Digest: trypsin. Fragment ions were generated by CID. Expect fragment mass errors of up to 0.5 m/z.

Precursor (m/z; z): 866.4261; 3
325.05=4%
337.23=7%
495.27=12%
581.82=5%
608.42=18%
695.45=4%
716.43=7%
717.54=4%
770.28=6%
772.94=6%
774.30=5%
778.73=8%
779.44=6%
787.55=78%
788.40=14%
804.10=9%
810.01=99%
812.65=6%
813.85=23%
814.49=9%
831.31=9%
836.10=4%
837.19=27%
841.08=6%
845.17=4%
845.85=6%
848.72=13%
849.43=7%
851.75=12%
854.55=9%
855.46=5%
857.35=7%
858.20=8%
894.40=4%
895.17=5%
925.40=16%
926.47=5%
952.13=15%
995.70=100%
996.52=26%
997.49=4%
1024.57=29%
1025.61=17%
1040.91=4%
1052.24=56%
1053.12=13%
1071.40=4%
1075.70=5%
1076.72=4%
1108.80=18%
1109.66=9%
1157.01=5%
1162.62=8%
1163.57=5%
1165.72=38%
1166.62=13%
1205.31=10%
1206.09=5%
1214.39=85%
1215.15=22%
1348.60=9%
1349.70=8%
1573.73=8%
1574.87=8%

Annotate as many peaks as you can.
mz,ion
716.43,y(6)
831.31,y(7) +D
1075.70,y(9) +DE
1162.62,y(10) +S
581.82,y(10)++
1348.60,y(12) +GE
1573.73,y(14) +PQ
787.55,y(14)++
837.19,y(15)++ +V
894.40,y(16)++ +D
952.13,y(17)++ +D
995.70,y(18)++ +S
1052.24,y(19)++ +I
1108.80,y(20)++ +L
1165.72,y(21)++ +N
1214.39,y(22)++ +P
810.01,y(22)+++
495.27,b(4)
608.42,b(5) +I
695.45,b(6) +S
925.40,b(8) +DD
1024.57,b(9) +V
814.49,y(7)-NH3
1205.31,y(22)-H2O++
926.47,b(8) M+1
1025.61,b(9) M+1
1076.72,y(9) M+1
1163.57,y(10) M+1
1349.70,y(12) M+1
1574.87,y(14) M+1

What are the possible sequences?
[Carbamidomethyl]-IPNLISDDVPQGESDEDNVEVKK, probability 85%